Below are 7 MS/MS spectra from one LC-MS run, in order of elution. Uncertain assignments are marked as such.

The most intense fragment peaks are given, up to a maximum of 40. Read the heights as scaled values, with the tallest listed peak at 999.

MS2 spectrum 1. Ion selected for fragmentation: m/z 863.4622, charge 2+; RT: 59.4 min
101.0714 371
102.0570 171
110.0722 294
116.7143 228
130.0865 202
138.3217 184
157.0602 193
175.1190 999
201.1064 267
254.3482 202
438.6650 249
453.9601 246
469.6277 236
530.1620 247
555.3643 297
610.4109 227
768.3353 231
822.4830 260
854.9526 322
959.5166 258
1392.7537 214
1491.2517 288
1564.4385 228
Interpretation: no reliable match

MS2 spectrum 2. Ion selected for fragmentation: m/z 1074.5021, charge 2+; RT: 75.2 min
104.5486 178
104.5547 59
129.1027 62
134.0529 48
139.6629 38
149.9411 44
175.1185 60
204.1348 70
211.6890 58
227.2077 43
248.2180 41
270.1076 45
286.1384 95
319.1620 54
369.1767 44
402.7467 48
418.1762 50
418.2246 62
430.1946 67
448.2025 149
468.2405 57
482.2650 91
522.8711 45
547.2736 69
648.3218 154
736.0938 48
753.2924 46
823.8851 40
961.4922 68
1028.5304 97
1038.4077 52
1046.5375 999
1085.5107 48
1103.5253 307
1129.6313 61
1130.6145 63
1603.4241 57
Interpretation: unidentified

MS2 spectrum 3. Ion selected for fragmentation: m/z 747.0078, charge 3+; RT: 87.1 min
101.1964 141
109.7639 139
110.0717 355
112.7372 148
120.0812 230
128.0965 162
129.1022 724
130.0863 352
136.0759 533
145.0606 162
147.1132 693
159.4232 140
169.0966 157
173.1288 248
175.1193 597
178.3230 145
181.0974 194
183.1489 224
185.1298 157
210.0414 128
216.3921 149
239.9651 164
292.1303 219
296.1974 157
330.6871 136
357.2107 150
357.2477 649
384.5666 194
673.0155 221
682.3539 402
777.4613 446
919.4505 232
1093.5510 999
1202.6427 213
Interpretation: no reliable match

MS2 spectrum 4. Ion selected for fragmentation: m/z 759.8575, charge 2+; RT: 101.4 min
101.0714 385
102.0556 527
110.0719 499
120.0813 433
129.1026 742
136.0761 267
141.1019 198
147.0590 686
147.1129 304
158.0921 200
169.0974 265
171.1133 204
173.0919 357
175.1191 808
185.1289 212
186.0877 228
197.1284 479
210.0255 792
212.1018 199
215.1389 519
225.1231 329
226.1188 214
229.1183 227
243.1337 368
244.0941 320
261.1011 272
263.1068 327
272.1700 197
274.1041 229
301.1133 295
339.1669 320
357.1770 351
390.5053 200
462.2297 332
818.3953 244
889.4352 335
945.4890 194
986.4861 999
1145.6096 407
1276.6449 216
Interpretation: unidentified

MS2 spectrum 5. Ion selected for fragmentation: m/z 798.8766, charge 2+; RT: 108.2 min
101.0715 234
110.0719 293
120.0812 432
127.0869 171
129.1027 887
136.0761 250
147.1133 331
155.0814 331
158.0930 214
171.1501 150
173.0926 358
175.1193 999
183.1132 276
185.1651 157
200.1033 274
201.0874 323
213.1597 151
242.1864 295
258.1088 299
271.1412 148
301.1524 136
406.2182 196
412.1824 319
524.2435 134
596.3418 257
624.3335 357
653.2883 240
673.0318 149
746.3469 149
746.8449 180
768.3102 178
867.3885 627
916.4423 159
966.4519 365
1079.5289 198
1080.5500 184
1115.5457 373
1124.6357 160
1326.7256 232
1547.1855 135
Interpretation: unknown

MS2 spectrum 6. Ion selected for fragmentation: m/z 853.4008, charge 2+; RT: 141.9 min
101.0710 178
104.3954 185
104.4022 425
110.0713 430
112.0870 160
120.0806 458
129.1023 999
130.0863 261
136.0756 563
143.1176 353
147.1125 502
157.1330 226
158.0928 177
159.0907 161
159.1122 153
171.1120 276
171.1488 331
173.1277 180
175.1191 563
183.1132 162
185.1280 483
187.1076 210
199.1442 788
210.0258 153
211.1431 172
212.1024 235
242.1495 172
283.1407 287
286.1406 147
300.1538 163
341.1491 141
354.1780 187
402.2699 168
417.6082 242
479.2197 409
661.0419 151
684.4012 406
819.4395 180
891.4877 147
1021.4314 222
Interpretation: no peptide assigned

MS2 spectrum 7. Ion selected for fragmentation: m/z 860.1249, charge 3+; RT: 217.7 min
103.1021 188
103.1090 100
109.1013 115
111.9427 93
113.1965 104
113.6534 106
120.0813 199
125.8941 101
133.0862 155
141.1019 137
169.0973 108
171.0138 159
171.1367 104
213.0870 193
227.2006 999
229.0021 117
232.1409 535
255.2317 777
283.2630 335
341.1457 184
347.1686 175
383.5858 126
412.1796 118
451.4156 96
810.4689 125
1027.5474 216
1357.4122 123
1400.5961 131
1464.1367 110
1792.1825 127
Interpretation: unknown

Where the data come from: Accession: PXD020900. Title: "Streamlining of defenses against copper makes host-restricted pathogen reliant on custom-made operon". Sample: Bordetella bronchiseptica. Experimental condition: material: cells; medium: Stainer-Scholte medium. Peptides were generated by digestion with trypsin. Note that the instrument was Q Exactive.